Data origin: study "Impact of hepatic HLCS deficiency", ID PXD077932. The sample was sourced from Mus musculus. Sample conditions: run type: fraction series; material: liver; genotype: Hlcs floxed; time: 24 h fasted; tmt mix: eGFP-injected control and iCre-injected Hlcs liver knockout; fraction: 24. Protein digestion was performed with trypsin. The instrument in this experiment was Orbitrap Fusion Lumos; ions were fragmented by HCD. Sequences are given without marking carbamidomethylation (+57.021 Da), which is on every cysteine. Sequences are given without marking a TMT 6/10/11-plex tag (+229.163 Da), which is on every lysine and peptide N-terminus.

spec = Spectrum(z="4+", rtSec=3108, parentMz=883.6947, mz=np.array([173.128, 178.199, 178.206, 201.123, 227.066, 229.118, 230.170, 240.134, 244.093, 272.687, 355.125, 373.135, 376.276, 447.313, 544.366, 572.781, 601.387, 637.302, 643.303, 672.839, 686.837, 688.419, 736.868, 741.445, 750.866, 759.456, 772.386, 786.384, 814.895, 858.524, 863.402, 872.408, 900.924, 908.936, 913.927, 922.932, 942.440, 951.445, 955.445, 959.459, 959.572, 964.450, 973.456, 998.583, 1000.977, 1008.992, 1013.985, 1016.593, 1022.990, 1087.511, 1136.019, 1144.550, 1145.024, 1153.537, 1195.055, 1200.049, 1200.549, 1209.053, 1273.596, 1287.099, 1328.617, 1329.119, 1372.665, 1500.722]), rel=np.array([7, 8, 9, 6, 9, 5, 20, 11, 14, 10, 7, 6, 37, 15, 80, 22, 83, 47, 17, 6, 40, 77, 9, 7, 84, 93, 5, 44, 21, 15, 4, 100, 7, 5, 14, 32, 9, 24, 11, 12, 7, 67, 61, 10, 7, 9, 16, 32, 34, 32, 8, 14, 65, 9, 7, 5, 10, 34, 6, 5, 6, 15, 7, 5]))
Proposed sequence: GTGGNQREDEVQAGDTTVEDQVGTVASGPAK (confidence 0.99)
Mods: only the fixed ones
Formula: C139[13C]8H241N41[15N]2O57
Monoisotopic mass: 3530.7491 Da
Mass error: +0.2 ppm
Matched intensity: 88%
Cleavages seen: 22 of 30
Protein: Leucine-rich repeat flightless-interacting protein 1 (Lrrfip1, Q3UZ39)
Organism: Mus musculus
Precursor neutral mass: 3530.750 Da
Peak assignments: 376.28: y1+, 447.31: y2+, 544.37: y3+, 272.69: y3++, 601.39: y4+, 688.42: y5+, 759.46: y6+, 858.52: y7+, 959.57: y8+, 1016.59: y9+, 1144.55: b9+, 572.78: b9++, 1273.60: b10+, 637.30: b10++, 1372.67: b11+, 686.84: b11++, 1500.72: b12+, 750.87: b12++, 786.38: b13++, 814.90: b14++, 872.41: b15++, 922.93: b16++, 973.46: b17++, 1022.99: b18++, 1087.51: b19++, 1145.02: b20++, 1209.05: b21++, 1287.10: b23++, 741.45: y6-H2O+, 998.58: y9-H2O+, 863.40: b15-H2O++, 913.93: b16-H2O++, 964.45: b17-H2O++, 1013.99: b18-H2O++, 1136.02: b20-H2O++, 1200.05: b21-H2O++, 1200.55: b21-NH3++, 1328.62: b24-H2O++, 1329.12: b24-NH3++, 173.13: internal TV-CO, 201.12: internal TV, 229.12: internal EV, 244.09: internal DQ, 355.13: internal EDQ-H2O, 373.14: internal EDQ, 230.17: tag ion